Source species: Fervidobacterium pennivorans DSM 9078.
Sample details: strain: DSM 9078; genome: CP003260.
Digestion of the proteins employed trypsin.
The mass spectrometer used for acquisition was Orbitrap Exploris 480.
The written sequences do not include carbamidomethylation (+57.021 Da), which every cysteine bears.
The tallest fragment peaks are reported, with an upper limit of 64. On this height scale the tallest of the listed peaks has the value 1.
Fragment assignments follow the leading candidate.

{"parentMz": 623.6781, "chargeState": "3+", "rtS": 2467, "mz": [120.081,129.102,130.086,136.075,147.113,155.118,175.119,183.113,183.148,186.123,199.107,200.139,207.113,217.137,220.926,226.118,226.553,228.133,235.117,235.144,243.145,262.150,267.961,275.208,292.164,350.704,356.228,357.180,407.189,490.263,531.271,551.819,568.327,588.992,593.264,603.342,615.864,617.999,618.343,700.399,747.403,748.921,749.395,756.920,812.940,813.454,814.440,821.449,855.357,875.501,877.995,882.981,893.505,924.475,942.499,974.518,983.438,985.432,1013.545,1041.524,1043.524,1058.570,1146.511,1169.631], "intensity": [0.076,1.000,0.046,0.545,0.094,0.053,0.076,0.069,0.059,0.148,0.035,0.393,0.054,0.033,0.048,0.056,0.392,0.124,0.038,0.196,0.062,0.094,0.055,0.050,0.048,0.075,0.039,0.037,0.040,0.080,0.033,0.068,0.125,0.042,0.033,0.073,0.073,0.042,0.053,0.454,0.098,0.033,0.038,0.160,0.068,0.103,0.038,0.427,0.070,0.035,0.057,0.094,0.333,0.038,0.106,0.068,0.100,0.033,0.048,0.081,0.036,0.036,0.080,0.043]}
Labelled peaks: {"175.119": "y(1)", "262.150": "y(2)", "490.263": "y(4)", "603.342": "y(5)", "700.399": "y(6)", "350.704": "y(6) 2+", "756.920": "y(13) 2+", "821.449": "y(14) 2+", "877.995": "y(15) 2+", "228.133": "b(2)", "357.180": "b(3)", "1041.524": "b(9)", "1169.631": "b(10)", "812.940": "y(14)-NH3 2+", "200.139": "a(2)", "617.999": "parent-NH3 3+"}
Shortlist: {"NLESIREQAKPLVESR": "99%"}
PTMs: none
Molecular formula: C79H137N25O27
Monoisotopic mass: 1868.0116 Da
Bonds covered: 9 of 15
Source protein: 8-oxoguanine DNA glycosylase/AP lyase (ogg, H9UC76)
Residues: 10-25
Order not fixed by the main ion series: S4-A9, V13-E14